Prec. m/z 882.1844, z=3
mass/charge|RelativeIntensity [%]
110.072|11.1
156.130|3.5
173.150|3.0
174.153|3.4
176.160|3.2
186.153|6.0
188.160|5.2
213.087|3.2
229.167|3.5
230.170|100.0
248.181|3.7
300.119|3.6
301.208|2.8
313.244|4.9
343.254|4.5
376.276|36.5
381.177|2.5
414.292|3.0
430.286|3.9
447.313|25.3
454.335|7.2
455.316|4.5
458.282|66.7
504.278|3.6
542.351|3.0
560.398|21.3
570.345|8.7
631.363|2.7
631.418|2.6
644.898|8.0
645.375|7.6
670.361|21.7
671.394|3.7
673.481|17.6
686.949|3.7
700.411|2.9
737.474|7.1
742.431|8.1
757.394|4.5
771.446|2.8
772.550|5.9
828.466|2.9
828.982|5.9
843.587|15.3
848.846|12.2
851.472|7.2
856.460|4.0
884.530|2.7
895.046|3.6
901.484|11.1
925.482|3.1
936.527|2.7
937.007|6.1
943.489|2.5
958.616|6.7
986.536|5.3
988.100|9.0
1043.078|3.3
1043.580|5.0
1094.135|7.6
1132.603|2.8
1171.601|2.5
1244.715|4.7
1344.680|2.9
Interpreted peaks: 376.276 [y1 +K(tmt)] | 447.313 [y2 +A] | 560.398 [y3 +L] | 673.481 [y4 +I] | 772.550 [y5 +V] | 843.587 [y6 +A] | 958.616 [y7 +D] | 686.949 [y9^2 +GK(tmt)] | 737.474 [y10^2 +T] | 895.046 [y13^2 +SVE] | 988.100 [y15^2 +SV] | 1094.135 [y17^2 +PD] | 458.282 [b1 +(tmt)-K(succ)] | 670.361 [b3 +PD] | 757.394 [b4 +S] | 856.460 [b5 +V] | 943.489 [b6 +S] | 1171.601 [b8 +VE] | 901.484 [b12^2] | 937.007 [b13^2 +A] | 986.536 [b14^2 +V] | 1043.078 [b15^2 +I] | 925.482 [b6-H2O] | 430.286 [a1] | 828.466 [a5] | 213.087 [int. PD] | 300.119 [int. PDS] | 631.363 [int. TGK(tmt)D] | 645.375 [int. ETGK(tmt)] | 230.170 [intact tag] | 1043.580 [b15^2+i]
Likeliest peptide: (tmt)-K(succ)PDSVSVETGK(tmt)DAVILAK(tmt) 0.90
Modified residues: a TMT 6/10/11-plex tag on the N-terminus, succinylation on K1, a TMT 6/10/11-plex tag on K11 and a TMT 6/10/11-plex tag on K18
Bond coverage: 14 of 17
Source protein: Myosin-binding protein C, fast-type (Mybpc2, Q5XKE0)
Position in protein: 53-70
Organism: Mus musculus
Neutral mass: 2643.531 Da
Order not shown by the fragments: P2-D3, V7-E8, G10-K11

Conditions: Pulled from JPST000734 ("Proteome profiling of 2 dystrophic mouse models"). The specimen is from Mus musculus. Conditions of this sample: strain: C57BL/6 background; material: tibialis anterior muscle; health: mixed: healthy and Duchenne muscular dystrophy models; time: 16 weeks of age; multiplexed genotypes: wild type, mdx, mdx52 (3 mice each); fraction: IEF fraction 34. Digested with trypsin. Spectra were recorded on Q Exactive using HCD fragmentation.